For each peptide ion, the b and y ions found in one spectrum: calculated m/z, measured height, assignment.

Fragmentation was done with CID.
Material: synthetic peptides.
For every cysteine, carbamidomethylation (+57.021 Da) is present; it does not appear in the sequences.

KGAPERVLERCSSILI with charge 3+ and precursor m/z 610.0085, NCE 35
186.124|11 b2
242.132|16 b5++
245.186|384 y2
257.161|36 b3
320.182|21 b6++
354.214|5 b4
426.259|86 b8++
483.256|47 b5
489.258|29 y8++
490.780|257 b9++
532.334|26 y5
545.800|38 y9++
568.830|83 b10++
639.357|21 b6
673.385|173 y11++
692.362|31 b12++
692.365|31 y6
735.878|283 b13++
737.906|22 y12++
738.426|27 b7
786.432|1310 y13++
792.420|5063 b14++
821.951|696 y14++
848.962|6460 b15++
850.462|10000 y15++
851.510|1366 b8
977.508|66 y8
980.552|24 b9
1090.593|34 y9
1189.661|27 y10

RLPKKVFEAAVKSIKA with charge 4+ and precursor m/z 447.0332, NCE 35
166.121|20 y3++
184.126|78 b3++
208.483|47 b5+++
209.637|116 y4++
218.150|977 y2
239.494|112 y7+++
241.506|42 b6+++
248.174|579 b4++
263.173|64 y8+++
270.192|1843 b2
273.684|565 y5++
290.529|61 b7+++
306.187|211 y9+++
323.218|656 y6++
331.234|385 y3
333.543|284 b8+++
355.210|1293 y10+++
357.222|953 b9+++
358.737|629 y7++
361.755|3674 b6++
367.245|411 b3
380.901|934 b10+++
388.233|494 y11+++
413.924|486 b11+++
418.266|3738 y4
435.290|1305 b7++
456.622|297 b12+++
458.777|982 y9++
473.629|432 y13+++
495.340|10000 b4
499.811|3118 b8++
505.980|279 y14+++
532.311|6455 y10++
535.329|2111 b9++
543.675|355 y15+++
546.361|3462 y5
570.848|5786 b10++
581.845|6084 y11++
620.382|4688 b11++
623.435|606 b5
645.429|2812 y6
645.893|2812 y12++
684.430|1659 b12++
709.940|271 y13++
716.466|659 y7
722.504|293 b6
727.946|325 b13++
758.466|196 y14++
784.488|1138 b14++
787.504|1066 y8
848.535|29 b15++
869.572|136 b7
916.546|563 y9
998.615|66 b8
1063.615|110 y10
1069.652|41 b9
1140.689|32 b10
1162.683|21 y11
1239.757|51 b11
1290.778|5 y12

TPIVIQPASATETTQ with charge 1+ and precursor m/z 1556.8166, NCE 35
478.214|27 y4
524.344|257 b5
579.262|148 y5
650.299|498 y6
652.403|951 b6
737.331|362 y7
749.456|130 b7
808.368|151 y8
820.493|1155 b8
905.421|10000 y9
907.525|410 b9
978.562|1587 b10
1033.480|2163 y10
1079.609|1045 b11
1146.564|812 y11
1208.652|2456 b12
1245.632|804 y12
1309.700|1321 b13
1358.716|246 y13
1410.747|2605 b14
1455.769|157 y14